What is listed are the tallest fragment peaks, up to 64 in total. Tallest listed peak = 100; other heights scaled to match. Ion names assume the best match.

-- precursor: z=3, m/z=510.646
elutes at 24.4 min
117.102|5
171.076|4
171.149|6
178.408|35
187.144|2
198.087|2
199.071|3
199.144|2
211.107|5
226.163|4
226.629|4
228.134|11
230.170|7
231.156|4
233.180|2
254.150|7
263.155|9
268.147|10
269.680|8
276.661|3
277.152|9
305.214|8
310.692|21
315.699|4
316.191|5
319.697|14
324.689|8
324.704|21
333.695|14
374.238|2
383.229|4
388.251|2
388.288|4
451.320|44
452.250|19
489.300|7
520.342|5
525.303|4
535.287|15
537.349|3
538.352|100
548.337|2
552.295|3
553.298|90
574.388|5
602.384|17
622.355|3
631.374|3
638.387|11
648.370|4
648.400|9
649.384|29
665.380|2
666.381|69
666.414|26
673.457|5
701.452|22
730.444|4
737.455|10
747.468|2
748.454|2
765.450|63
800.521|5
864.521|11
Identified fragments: int. VV-28 = 171.149 | int. VV = 199.144 | y1^2 = 226.163 | int. VQ = 228.134 | y2^2 = 269.680 | whole tag = 305.214 | y3-18^2 = 324.704 | y4-18^2 = 374.238 | y1 = 451.320 | b1 = 452.250 | b2-64 = 489.300 | y2-18 = 520.342 | a2 = 525.303 | b2-18 = 535.287 | y2 = 538.352 | b2 = 553.298 | b3-64 = 602.384 | a3 = 638.387 | b3-18 = 648.370 | y3-18 = 648.400 | y3-17 = 649.384 | b3 = 666.381 | y3 = 666.414 | b4-64 = 701.452 | a4 = 737.455 | y4-18 = 747.468 | y4-17 = 748.454 | b4 = 765.450 | b5-64 = 800.521 | b5 = 864.521
Call: [TMTpro]-M[Oxidation]TLVVQSK[TMTpro]
ID confidence: very high
Lower-ranked matches: n/a
Modifications: a TMTpro tag on the N-terminus, oxidation on M1 and a TMTpro tag on K8
Monoisotopic mass: 1528.9144 Da
Bonds covered: 7 of 7
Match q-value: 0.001
Protein match: Nardilysin (NRDC, O43847)
Species: Homo sapiens
Order taken from the database: none

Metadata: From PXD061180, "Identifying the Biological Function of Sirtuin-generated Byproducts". Biological source: Homo sapiens. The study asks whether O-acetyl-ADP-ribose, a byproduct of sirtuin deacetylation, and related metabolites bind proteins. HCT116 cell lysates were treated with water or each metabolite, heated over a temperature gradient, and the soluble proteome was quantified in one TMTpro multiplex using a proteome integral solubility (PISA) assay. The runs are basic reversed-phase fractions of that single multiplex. Proteolytic enzyme: trypsin. The instrument was Orbitrap Fusion Lumos, and the fragmentation method was HCD.